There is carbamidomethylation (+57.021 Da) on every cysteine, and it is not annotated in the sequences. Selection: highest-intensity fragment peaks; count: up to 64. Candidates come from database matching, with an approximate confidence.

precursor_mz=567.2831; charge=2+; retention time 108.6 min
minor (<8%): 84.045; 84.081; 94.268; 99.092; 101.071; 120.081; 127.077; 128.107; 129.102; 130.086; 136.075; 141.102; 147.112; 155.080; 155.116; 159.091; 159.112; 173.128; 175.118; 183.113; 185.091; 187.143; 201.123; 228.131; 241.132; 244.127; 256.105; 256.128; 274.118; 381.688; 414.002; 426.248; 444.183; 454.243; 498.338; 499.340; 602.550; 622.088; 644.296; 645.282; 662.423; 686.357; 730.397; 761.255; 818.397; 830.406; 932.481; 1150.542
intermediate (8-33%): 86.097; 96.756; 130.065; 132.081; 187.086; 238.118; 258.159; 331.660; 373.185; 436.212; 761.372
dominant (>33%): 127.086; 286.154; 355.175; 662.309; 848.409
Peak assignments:
ion	m/z
y1	175.118
y4	436.212
y6	662.309
y6²⁺	331.660
y7	761.372
y8	848.409
b2	286.154
b3	373.185
y6-H2O	644.296
y6-NH3	645.282
y8-H2O	830.406
b3-H2O	355.175
b4-H2O	454.243
a2	258.159
internal WS-H2O	256.105
internal WS	274.118
imm. E-H2O	84.045
imm. W	159.091
Plausible peptides:
1. VWSVPESSSR (99%)
Molecular formula: C49H76N14O17 | Calculated mass: 1132.5513 Da | Precursor mass error: +0.3 ppm | Matched intensity: 58% | Bond coverage: 5 of 9

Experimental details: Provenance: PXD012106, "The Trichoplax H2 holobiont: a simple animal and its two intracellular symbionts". Sample from Trichoplax sp. H2. Conditions of this sample: material: whole animals. Proteins were cut into peptides with trypsin. MS instrument: Q Exactive | fragmentation: HCD.